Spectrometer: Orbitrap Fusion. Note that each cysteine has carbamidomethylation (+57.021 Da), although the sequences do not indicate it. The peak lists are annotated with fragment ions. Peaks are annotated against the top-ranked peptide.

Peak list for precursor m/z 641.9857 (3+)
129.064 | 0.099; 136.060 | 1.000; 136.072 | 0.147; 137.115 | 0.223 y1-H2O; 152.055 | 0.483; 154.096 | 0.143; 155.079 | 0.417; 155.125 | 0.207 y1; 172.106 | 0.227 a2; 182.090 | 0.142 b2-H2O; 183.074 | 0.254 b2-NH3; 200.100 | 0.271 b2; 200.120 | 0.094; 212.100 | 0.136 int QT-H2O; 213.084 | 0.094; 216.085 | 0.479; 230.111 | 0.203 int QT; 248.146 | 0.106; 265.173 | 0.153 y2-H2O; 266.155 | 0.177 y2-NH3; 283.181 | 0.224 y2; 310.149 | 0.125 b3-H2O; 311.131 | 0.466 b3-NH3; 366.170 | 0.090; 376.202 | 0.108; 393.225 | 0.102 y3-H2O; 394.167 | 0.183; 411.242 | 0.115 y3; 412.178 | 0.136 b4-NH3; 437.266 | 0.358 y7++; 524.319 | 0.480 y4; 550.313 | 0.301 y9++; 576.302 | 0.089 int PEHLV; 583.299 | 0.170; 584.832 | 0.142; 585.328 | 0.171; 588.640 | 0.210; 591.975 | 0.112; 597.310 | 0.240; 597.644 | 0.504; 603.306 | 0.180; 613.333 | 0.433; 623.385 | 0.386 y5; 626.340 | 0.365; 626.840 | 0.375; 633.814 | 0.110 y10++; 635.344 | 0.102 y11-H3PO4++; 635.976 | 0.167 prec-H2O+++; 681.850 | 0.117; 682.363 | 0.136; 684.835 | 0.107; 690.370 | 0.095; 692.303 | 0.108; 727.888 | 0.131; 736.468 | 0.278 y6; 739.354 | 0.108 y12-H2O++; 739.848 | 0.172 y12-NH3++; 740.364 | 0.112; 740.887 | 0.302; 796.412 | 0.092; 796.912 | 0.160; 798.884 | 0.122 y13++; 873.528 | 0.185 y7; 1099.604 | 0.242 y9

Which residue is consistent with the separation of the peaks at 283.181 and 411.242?
It works out to 128.061, which fits glutamine (Q) (residue mass 128.059).

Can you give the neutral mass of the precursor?
In daltons, 1922.935, from (m/z − 1.00728) × 3.

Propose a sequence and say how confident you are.
* QAQTQTS[Phospho]PEHLVLQQK[Label:13C(6)15N(2)], 98%

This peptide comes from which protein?
Cip1-interacting zinc finger protein (CIZ1, Q9ULV3), residues 344 to 359.

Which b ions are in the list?
b2.